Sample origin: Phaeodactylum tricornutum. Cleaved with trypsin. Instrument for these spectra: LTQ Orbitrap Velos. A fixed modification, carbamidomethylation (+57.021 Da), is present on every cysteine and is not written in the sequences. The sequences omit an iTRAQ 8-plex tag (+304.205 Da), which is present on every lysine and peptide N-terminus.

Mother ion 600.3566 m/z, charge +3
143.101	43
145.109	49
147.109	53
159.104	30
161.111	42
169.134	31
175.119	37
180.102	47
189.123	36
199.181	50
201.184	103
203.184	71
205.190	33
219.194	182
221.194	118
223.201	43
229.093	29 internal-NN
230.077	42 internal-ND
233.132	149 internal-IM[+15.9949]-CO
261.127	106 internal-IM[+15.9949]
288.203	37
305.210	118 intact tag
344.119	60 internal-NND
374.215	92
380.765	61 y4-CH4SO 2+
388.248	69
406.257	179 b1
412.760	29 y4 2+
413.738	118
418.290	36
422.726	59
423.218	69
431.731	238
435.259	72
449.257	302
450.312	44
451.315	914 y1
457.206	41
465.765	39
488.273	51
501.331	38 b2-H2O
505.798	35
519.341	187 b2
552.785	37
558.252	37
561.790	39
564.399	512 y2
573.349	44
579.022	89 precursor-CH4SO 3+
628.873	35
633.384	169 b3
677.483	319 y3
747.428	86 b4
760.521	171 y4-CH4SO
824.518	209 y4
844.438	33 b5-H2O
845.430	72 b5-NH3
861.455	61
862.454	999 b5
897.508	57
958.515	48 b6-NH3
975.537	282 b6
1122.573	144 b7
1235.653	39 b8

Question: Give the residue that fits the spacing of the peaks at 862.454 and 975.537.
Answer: They sit 113.083 apart, and that matches leucine or isoleucine (L/I) (residue mass 113.084).

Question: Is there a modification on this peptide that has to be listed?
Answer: Yes, the peptide carries oxidation on M7.

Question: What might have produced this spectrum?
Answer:
- TLNNDIM[+15.9949]LIK	very strong, 99%

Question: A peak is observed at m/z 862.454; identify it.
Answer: At m/z 862.454: b5, corresponding to the first 5 residues (TLNND), charge 1+.

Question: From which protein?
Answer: Serine protease 1 (PRSS1, P00760, Bos taurus), residues 103 to 112.

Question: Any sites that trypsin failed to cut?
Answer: No, none.